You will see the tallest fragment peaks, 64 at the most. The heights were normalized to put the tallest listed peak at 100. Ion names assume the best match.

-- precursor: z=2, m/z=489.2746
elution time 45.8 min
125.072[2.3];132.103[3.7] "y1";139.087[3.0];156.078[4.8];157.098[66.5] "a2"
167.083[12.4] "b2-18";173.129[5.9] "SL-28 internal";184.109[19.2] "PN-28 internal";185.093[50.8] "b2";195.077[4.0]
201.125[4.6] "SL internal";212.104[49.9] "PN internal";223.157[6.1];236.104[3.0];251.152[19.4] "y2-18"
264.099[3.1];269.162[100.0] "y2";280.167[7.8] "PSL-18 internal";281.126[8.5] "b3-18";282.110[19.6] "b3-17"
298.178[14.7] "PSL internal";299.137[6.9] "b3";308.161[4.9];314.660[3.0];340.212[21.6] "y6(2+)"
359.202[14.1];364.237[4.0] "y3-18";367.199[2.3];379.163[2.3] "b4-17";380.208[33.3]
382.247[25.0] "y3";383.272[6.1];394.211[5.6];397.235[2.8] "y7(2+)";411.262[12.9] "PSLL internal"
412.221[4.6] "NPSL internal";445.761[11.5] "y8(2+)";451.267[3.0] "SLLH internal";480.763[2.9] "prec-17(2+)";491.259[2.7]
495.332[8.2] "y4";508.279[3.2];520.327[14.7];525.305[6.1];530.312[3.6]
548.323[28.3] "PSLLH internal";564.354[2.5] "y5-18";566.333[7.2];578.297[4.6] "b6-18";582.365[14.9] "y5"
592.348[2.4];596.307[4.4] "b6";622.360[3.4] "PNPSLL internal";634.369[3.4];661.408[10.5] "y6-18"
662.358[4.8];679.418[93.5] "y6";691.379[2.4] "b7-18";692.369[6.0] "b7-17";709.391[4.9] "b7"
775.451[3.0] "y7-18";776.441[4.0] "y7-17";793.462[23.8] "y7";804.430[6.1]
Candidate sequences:
1. SPNPSLLHL 99%
PTMs: none | Calculated monoisotopic mass: 976.5342 Da | Mass error: +0.5 ppm | Intensity explained: 82% | Bonds covered: 8 of 8 | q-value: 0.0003 | Precursor neutral mass: 976.535 Da | Order not shown by the fragments: none

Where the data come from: enzyme=trypsin. Instrument: Orbitrap Exploris 480; fragmentation: HCD.